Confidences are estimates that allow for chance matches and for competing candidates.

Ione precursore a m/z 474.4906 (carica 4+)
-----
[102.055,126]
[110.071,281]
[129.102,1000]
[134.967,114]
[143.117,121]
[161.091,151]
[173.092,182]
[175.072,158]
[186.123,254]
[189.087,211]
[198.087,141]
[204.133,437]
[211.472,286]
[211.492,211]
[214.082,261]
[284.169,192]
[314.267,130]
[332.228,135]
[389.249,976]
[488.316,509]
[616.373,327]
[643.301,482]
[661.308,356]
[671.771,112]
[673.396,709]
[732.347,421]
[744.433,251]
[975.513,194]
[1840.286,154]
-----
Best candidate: KEGTGSTATSSGSAGGAVGKGK
Estimated confidence: probable, 90%
Monoisotopic mass: 1893.9392 Da; Precursor mass error: -3.1 ppm; Explained intensity: 77%; Observed mass: 1893.933 Da
Annotated peaks: 102.055 immonium E, 129.102 y1-18, 161.091 internal ST-28, 173.092 internal TA, 175.072 internal SS, 186.123 y2-18, 189.087 internal ST, 204.133 y2, 332.228 y3, 389.249 y4, 488.316 y5, 616.373 y7, 643.301 b7-18, 661.308 b7, 673.396 y8, 732.347 b8, 744.433 y9, 975.513 y12

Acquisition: Material from Mus musculus was analysed. Recorded for this sample: strain: C57BL/6; material: testis lysate; treatment: anti-TSSK2 immunoprecipitation; extract: co-immunoprecipitation on Protein G beads. Proteolysis was carried out with trypsin. Measured on Q Exactive HF (HCD).